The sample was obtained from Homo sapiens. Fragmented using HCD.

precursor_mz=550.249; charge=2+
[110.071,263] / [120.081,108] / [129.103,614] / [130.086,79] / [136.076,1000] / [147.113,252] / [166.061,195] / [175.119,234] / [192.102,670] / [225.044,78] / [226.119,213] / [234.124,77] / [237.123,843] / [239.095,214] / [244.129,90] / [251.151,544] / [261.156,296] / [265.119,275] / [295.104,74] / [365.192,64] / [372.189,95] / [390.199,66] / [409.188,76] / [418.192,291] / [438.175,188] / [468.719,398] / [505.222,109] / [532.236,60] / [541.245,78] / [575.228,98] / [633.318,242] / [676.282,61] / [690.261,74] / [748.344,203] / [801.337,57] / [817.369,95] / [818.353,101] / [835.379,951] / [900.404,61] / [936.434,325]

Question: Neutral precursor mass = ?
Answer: Neutral mass: 1098.483 Da; formula: (m/z − 1.00728) × 2.

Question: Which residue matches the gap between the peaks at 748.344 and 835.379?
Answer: Observed 87.035, residue mass 87.032, matched to serine (S).

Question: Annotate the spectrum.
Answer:
m/z 147.113: y1
m/z 261.156: y2
m/z 390.199: y3
m/z 505.222: y4
m/z 633.318: y5
m/z 748.344: y6
m/z 835.379: y7
m/z 418.192: y7++
m/z 936.434: y8
m/z 468.719: y8++
m/z 265.119: b2
m/z 129.103: y1-H2O
m/z 130.086: y1-NH3
m/z 244.129: y2-NH3
m/z 372.189: y3-H2O
m/z 817.369: y7-H2O
m/z 818.353: y7-NH3
m/z 409.188: y7-H2O++
m/z 237.123: a2
m/z 541.245: precursor-H2O++
m/z 136.076: imm. Y

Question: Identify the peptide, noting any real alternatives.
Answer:
  YTSDKDENK: 99%

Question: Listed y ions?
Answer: y1, y2, y3, y4, y5, y6, y7 and y8.